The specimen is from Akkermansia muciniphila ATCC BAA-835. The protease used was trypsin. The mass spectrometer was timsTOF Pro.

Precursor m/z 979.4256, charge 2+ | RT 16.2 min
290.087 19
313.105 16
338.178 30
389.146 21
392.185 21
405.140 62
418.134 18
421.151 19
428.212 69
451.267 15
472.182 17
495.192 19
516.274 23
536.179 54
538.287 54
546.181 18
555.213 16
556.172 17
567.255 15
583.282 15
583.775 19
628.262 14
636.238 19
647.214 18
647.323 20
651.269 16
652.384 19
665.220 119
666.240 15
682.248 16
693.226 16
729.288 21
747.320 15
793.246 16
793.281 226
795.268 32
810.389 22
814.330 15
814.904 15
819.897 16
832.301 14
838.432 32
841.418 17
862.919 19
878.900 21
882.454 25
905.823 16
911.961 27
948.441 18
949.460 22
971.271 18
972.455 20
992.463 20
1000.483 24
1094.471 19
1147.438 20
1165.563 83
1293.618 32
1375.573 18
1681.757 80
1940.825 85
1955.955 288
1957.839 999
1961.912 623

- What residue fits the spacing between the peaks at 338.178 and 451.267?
  Peak-to-peak difference 113.089; matches leucine or isoleucine (L/I), residue mass 113.084.

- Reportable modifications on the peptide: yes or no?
  Modified: yes (oxidation on M1 and carbamidomethylation on C11).

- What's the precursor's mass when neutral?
  Take the m/z, subtract 1.00728, multiply what remains by 2, and you get 1956.837 Da.

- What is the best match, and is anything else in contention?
  M[Oxidation]EQMEQPGEAC[Carbamidomethyl]LSLYR
Reliability: 95%

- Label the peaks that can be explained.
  {"338.178": "y2", "389.146": "internal-EQM", "405.140": "b3", "418.134": "internal-GEAC[Carbamidomethyl]", "451.267": "y3", "472.182": "b4-CH4SO", "536.179": "b4", "538.287": "y4", "583.282": "y10++", "647.214": "b5-H2O", "647.323": "y11++", "665.220": "b5", "729.288": "b6-CH4SO", "793.281": "b6", "882.454": "y7", "1147.438": "b10", "1165.563": "y10", "1293.618": "y11", "1681.757": "y14", "1957.839": "prec"}

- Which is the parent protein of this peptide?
  GDP-mannose pyrophosphatase (Amuc_0001, B2UL59), residues 1 to 16.

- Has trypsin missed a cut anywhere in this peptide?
  Count: 0.

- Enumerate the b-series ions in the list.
  b3, b4, b5, b6 and b10.

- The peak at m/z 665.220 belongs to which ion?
  Ion: b5. m/z: 665.220. Corresponds to the first 5 residues (MEQME), charge 1+.